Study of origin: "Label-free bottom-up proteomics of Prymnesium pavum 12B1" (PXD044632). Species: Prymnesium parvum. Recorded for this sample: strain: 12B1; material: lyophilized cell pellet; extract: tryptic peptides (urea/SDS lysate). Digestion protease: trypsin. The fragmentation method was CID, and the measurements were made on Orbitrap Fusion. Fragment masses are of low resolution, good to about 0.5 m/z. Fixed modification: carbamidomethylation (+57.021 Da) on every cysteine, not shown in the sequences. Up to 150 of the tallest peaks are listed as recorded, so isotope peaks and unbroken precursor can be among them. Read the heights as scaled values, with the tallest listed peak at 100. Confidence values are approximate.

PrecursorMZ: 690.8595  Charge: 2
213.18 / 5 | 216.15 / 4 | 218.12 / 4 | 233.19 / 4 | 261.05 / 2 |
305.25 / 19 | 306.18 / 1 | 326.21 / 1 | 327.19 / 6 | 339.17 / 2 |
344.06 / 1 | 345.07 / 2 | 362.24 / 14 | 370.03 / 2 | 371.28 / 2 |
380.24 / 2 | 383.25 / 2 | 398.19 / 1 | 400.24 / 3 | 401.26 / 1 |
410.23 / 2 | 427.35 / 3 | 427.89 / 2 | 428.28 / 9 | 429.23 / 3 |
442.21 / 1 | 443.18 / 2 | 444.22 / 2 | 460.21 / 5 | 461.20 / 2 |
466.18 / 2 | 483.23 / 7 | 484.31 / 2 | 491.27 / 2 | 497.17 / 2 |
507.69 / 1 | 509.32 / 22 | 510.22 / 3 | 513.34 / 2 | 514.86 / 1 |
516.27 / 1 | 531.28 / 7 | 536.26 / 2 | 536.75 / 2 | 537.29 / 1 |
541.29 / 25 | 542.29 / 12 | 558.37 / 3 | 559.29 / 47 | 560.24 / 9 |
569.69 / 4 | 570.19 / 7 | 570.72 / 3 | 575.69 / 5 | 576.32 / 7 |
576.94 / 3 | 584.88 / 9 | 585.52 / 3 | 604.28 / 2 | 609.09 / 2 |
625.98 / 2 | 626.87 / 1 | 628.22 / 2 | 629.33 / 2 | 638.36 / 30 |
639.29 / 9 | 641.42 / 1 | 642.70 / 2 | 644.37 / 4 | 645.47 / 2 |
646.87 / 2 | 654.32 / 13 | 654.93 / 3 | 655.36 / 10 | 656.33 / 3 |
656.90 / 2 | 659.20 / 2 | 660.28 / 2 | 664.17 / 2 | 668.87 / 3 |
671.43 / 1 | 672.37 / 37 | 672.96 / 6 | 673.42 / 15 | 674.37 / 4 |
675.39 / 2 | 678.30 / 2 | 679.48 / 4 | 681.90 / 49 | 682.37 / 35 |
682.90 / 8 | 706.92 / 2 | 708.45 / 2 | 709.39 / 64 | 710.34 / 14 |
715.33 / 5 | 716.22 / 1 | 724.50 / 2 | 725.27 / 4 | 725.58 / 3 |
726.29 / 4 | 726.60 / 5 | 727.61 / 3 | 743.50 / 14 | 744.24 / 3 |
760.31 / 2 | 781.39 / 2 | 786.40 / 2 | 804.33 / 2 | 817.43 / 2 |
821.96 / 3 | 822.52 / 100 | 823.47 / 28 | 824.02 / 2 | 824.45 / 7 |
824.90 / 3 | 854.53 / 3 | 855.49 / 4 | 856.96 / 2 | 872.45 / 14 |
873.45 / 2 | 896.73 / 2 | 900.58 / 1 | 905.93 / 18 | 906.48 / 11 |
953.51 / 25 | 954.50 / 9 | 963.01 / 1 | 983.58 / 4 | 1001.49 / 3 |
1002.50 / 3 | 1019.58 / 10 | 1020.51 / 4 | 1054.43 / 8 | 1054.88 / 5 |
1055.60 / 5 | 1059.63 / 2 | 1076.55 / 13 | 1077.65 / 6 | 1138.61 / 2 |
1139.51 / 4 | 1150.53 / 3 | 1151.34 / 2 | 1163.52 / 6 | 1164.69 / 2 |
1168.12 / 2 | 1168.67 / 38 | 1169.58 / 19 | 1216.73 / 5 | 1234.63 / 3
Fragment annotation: y2 (218.12); y3 (305.25); y4 (362.24); y5 (509.32); y6 (638.36); y7 (709.39); y8 (822.52); y9 (953.51); y11 (1168.67); y11^2 (584.88); b2 (213.18); b3 (327.19); b4 (428.28); b5 (559.29); b6 (672.37); b7 (743.50); b8 (872.45); b9 (1019.58); b10 (1076.55); b11 (1163.52); b12 (1234.63); y5-H2O (491.27); b5-H2O (541.29); b6-H2O (654.32); b8-H2O (854.53); b8-NH3 (855.49); b9-H2O (1001.49); b10-NH3 (1059.63); b12-H2O (1216.73); a4 (400.24); a5 (531.28); a6 (644.37); prec-H2O^2 (681.90); b4 13C (429.23); y5 13C (510.22); b5 13C (560.24); y6 13C (639.29); y7 13C (710.34); y8 13C (823.47); b8 13C (873.45); y9 13C (954.50); b9 13C (1020.51); b10 13C (1077.65); b11 13C (1164.69); y11 13C (1169.58)
Assignment: LVNTMLAEFGSAK, probability 99%
Mods: none
Monoisotopic mass: 1379.7119 Da
Mass error: -5.4 ppm
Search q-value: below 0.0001
Protein's organism: Prymnesium parvum
Neutral mass: 1379.704 Da